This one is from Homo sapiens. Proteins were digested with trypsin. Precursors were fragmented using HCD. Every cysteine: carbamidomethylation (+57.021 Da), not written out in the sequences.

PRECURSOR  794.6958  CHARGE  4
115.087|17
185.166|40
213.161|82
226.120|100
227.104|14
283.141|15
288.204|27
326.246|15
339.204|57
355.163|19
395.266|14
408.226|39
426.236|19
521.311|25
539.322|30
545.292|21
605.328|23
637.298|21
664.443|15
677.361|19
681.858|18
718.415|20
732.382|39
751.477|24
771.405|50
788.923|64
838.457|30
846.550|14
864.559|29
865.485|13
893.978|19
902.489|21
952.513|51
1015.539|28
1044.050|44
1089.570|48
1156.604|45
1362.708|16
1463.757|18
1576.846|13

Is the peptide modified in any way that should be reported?
No modifications to list.

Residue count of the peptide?
It has 29 residues.

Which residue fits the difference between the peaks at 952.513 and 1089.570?
They sit 137.057 apart, and that matches histidine (H) (residue mass 137.059).

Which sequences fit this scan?
VLLPQLSLPQGPEQVLTSSVHSFLSTELR
Conf.: 0.99
Could also be: n/a

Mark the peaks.
- int. PQ, 226.120
- b2, 213.161
- y14^2, 788.923
- int. LPQ, 339.204
- y8, 952.513
- y21^3, 771.405
- y9, 1089.570
- y21^2, 1156.604
- y19^2, 1044.050
- a2, 185.166
- y13^2, 732.382
- y15^2, 838.457
- int. PQLSL, 539.322
- b8, 864.559
- y18^2, 1015.539
- y2, 288.204
- b7, 751.477
- y5, 605.328
- y16^2, 902.489
- int. PQGPEQ, 637.298
- y9^2, 545.292
- y6, 718.415
- int. PEQ, 355.163
- y18^3, 677.361
- y16-NH3^2, 893.978
- int. PQLS, 426.236
- y13, 1463.757
- y12^2, 681.858
- y12, 1362.708
- b3, 326.246
- int. PQG, 283.141
- b6, 664.443
- b8-H2O, 846.550
- int. PE, 227.104
- y14, 1576.846
- y7, 865.485

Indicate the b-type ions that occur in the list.
b2, b3, b6, b7 and b8.